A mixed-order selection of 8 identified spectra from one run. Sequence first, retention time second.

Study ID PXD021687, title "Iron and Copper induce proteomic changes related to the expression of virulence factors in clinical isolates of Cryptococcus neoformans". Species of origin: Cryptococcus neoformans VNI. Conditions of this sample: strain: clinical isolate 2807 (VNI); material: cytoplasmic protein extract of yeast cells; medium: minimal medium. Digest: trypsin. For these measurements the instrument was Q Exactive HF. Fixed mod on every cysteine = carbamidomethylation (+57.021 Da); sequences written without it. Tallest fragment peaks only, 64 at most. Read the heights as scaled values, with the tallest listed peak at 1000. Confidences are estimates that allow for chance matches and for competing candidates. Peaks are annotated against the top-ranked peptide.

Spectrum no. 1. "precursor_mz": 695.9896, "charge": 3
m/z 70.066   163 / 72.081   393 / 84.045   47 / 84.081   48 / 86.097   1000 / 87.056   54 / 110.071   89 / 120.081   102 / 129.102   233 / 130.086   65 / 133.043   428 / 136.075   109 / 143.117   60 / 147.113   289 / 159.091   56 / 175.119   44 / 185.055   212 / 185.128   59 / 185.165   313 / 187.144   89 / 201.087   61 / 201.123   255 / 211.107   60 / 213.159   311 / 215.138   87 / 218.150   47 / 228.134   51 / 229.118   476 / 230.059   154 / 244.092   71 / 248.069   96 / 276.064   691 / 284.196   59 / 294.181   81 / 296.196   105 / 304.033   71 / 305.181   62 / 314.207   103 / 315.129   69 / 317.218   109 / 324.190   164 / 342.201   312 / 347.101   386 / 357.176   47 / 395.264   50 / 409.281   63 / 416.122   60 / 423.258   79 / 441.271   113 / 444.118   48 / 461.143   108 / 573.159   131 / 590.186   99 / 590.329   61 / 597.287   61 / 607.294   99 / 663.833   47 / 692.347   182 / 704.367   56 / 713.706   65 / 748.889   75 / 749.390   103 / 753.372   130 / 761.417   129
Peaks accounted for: y1 +K = 147.113, y3 +GI = 317.218, y7 = 761.417, y11++ = 607.294, y12++ +I = 663.833, y13++ +G = 692.347, y14++ +L = 748.889, b2 +CD = 276.064, b3 +A = 347.101, b4 +N = 461.143, b5 +E = 590.186, y1-H2O = 129.102, y1-NH3 = 130.086, b4-NH3 = 444.118, b5-NH3 = 573.159, a1 = 133.043, a2 = 248.069, internal IA = 185.128, internal AE = 201.087, internal NE = 244.092, internal LGI = 284.196, internal ANE = 315.129, internal NEL = 357.176, imm(P) = 70.066, imm(E-H2O) = 84.045, imm(K-NH3) = 84.081, imm(L/I) = 86.097, imm(N) = 87.056, imm(H) = 110.071, imm(F) = 120.081, y14++ iso1 = 749.390
Top hit: CDANELGIAEDHPAFEGIK (secure)
Probably mixed in: EVIVAQGVYESAK, charge 2, m/z 696.87; its peaks: y2 = 218.150, b2 = 229.118, y3 = 305.181, b3 = 342.201, b4 = 441.271, y5 = 597.287, y7 = 753.372
Retention time: 79.8 min

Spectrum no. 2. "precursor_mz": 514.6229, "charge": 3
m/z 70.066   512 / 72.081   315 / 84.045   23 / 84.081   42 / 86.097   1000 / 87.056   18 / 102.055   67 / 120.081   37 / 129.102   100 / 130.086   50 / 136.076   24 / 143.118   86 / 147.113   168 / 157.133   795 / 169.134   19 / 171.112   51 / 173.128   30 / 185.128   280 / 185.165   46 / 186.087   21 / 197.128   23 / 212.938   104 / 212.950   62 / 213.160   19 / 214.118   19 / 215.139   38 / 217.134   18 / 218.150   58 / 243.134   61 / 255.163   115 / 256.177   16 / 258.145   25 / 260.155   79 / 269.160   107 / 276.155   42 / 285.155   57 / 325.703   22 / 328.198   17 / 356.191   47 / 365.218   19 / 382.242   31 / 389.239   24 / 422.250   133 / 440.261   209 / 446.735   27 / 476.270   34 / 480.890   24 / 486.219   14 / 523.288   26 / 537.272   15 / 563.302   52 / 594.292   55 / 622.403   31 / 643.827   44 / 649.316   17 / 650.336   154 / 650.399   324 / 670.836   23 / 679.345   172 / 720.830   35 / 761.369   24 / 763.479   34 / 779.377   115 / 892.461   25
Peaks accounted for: y1 +K = 147.113, y2 +E = 276.155, y3 +I = 389.239, y4 +S = 476.270, y5 +S = 563.302, y6 +S = 650.336, y7 +E = 779.377, y8 +L = 892.461, y8++ = 446.735, b2 +RV = 256.177, b4 +PS = 440.261, b5++ +P = 269.160, b6 +L = 650.399, b6++ = 325.703, b7 +L = 763.479, b7++ = 382.242, y1-H2O = 129.102, y1-NH3 = 130.086, y2-H2O = 258.145, y7-H2O = 761.369, b2-NH3++ = 120.081, b4-H2O = 422.250, b5-H2O++ = 260.155, a6 = 622.403, internal VP-CO = 169.134, internal VP = 197.128, internal LE-CO = 215.139, internal LE = 243.134, imm(P) = 70.066, imm(V) = 72.081, imm(E-H2O) = 84.045, imm(K-NH3) = 84.081, imm(L/I) = 86.097, imm(E) = 102.055
Top hit: RVPSPLLESSSIEK (secure)
Retention time: 56.8 min

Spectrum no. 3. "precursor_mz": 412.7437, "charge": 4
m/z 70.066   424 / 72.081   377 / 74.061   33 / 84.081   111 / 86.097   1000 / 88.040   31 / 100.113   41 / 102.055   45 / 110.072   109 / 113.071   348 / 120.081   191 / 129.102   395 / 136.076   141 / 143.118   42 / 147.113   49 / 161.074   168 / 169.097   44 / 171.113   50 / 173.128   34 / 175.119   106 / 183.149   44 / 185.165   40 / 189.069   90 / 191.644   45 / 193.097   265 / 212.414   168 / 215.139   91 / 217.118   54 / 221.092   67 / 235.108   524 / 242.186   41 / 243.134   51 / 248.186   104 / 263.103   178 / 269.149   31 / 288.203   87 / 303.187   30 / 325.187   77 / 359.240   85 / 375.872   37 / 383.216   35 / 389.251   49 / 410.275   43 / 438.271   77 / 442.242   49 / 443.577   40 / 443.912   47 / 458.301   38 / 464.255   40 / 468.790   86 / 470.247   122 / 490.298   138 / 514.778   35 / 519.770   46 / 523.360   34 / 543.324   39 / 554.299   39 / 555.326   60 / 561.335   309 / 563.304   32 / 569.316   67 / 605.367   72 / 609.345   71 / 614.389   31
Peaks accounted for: y1 +R = 175.119, y3 +HA = 383.216, y4 +S = 470.247, y5 +V = 569.316, y9++ = 464.255, y10++ +T = 514.778, y11++ +P = 563.304, y11+++ = 375.872, b2 +IK = 242.186, b4 +AP = 410.275, b5 +I = 523.360, y11-H2O++ = 554.299, imm(P) = 70.066, imm(V) = 72.081, imm(T) = 74.061, imm(K-NH3) = 84.081, imm(L/I) = 86.097, imm(H) = 110.072
Top hit: IKAPIPTSGTLVSHAR (secure)
Retention time: 50.7 min

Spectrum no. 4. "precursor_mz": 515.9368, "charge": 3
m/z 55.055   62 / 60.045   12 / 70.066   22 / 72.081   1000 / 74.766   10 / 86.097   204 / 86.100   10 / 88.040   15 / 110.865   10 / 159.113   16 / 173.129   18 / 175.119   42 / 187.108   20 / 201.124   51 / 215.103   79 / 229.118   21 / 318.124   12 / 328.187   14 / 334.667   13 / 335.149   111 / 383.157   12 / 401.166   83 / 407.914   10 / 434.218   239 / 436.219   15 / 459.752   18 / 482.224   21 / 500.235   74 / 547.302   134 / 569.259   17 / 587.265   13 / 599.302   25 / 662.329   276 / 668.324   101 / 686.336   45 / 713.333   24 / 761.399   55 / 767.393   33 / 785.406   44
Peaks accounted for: y1 +R = 175.119, y2 +C = 335.149, y3 +V = 434.218, y4 +L = 547.302, y5 +D = 662.329, y6 +V = 761.399, b5 = 500.235, b6 +V = 599.302, b7 +S = 686.336, b8 +V = 785.406, y2-NH3 = 318.124, b5-H2O = 482.224, b7-H2O = 668.324, b8-H2O = 767.393, internal VS-CO = 159.113, internal VS = 187.108, internal DL-CO = 201.124, internal DV = 215.103, internal DL = 229.118, internal VDL = 328.187, internal PTSD = 401.166, internal PTSDVS = 587.265, imm(S) = 60.045, imm(P) = 70.066, imm(V) = 72.081, imm(L/I) = 86.097, imm(D) = 88.040
Top hit: VPTSDVSVVDLVCR (secure)
Retention time: 91.2 min

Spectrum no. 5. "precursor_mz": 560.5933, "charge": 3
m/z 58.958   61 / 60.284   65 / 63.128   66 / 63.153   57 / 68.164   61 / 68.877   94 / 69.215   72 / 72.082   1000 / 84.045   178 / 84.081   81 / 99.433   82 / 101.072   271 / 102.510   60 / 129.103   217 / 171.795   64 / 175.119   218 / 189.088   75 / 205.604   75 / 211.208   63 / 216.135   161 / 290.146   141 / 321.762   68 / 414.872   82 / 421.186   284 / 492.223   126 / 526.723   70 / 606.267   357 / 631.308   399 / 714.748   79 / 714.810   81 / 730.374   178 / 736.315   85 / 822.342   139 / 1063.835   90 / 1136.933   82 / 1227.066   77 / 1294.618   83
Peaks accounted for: y1 +R = 175.119, y2 +D = 290.146, y3 +M = 421.186, y4 +A = 492.223, y5 +N = 606.267, y7 +SE = 822.342, b2 +SK = 216.135, b7 = 631.308, b8 +V = 730.374, imm(V) = 72.082, imm(E-H2O) = 84.045, imm(K-NH3) = 84.081, imm(Q) = 101.072
Top hit: SKGGSVDVQSENAMDR (secure)
Retention time: 27.2 min

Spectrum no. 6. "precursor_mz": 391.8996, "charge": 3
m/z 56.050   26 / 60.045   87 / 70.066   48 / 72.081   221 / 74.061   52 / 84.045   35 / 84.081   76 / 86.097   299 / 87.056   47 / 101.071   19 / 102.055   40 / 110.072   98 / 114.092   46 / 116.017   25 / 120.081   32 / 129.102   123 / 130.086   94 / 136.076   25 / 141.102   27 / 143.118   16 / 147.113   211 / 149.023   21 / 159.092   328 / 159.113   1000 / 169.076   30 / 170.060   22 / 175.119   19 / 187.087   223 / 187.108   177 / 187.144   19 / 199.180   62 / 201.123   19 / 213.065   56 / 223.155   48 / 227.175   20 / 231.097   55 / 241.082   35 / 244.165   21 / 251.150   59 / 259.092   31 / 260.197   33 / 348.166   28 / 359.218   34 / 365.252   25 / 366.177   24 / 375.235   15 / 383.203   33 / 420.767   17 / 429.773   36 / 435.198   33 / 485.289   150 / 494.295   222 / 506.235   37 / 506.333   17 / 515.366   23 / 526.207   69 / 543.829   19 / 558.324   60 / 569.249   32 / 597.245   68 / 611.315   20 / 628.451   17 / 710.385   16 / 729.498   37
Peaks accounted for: y1 +K = 147.113, y1++ = 74.061, y2 +I = 260.197, y4 +RV = 515.366, y5 +I = 628.451, y6 +T = 729.498, y6++ = 365.252, y7++ +E = 429.773, y8++ +E = 494.295, y9++ +V = 543.829, b2 +SV = 187.108, y1-H2O = 129.102, y1-NH3 = 130.086, y7-H2O++ = 420.767, y8-H2O++ = 485.289, a1 = 60.045, a2 = 159.113, internal ET = 231.097, internal EE-H2O = 241.082, internal EE = 259.092, imm(V) = 72.081, imm(E-H2O) = 84.045, imm(K-NH3) = 84.081, imm(L/I) = 86.097, imm(E) = 102.055
Top hit: SVEETIRVIK (secure)
Retention time: 46.9 min

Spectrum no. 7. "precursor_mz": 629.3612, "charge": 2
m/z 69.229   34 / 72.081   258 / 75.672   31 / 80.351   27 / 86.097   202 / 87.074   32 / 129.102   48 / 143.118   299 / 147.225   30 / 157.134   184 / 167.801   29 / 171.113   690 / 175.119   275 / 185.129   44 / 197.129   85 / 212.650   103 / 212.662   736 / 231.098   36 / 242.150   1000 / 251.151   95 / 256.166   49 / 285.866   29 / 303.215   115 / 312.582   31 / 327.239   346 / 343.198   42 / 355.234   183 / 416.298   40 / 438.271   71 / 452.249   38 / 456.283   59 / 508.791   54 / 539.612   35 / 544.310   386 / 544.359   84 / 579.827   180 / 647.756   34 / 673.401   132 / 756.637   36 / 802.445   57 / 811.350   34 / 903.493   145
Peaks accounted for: y1 +R = 175.119, y2 +K = 303.215, y3 +L = 416.298, y4 +Q = 544.359, y5 +E = 673.401, y6 +E = 802.445, y7 +T = 903.493, y7++ = 452.249, y8++ +I = 508.791, y9++ +A = 544.310, y10++ +A = 579.827, b2 +VA = 171.113, b3 +A = 242.150, b4 +I = 355.234, b5 +T = 456.283, b5-H2O = 438.271, a2 = 143.118, a4 = 327.239, internal AI-CO = 157.134, internal AI = 185.129, internal TE = 231.098, internal AAI = 256.166, imm(V) = 72.081, imm(L/I) = 86.097
Top hit: VAAITEEQLKR (secure)
Retention time: 35.4 min

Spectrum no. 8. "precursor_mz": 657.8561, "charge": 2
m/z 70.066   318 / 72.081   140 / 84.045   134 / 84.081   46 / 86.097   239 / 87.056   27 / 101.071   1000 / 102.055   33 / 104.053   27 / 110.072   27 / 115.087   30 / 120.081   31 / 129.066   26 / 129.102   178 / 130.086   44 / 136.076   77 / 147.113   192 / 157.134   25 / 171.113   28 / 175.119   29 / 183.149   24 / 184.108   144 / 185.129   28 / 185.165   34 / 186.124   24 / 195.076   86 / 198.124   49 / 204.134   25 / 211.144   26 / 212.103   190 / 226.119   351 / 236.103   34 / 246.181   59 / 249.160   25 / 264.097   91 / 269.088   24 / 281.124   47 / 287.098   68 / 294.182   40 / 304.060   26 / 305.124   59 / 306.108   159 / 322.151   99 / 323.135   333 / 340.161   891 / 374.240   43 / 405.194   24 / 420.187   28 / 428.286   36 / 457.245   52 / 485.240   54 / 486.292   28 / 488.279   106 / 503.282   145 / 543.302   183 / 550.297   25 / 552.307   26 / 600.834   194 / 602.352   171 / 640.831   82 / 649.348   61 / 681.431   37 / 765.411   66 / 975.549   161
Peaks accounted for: y1 +K = 147.113, y2 +V = 246.181, y3 +Q = 374.240, y4 +E = 503.282, y5 +V = 602.352, y6 +Y = 765.411, y8 +PL = 975.549, y8++ = 488.279, y9++ +Q = 552.307, y10++ +P = 600.834, b2 +NP = 212.103, b3 +Q = 340.161, b5 +PL = 550.297, y1-H2O = 129.102, y1-NH3 = 130.086, y9-H2O++ = 543.302, b2-NH3 = 195.076, b3-H2O = 322.151, b3-NH3 = 323.135, b4-NH3 = 420.187, a1 = 87.056, a2 = 184.108, p-NH3++ = 649.348, internal PL-CO = 183.149, internal PQ-CO = 198.124, internal PL = 211.144, internal PQ = 226.119, imm(P) = 70.066, imm(V) = 72.081, imm(E-H2O) = 84.045, imm(K-NH3) = 84.081, imm(L/I) = 86.097, imm(Q) = 101.071, imm(E) = 102.055, imm(Y) = 136.076
Top hit: NPQPLYVEQVK (secure)
Retention time: 55.3 min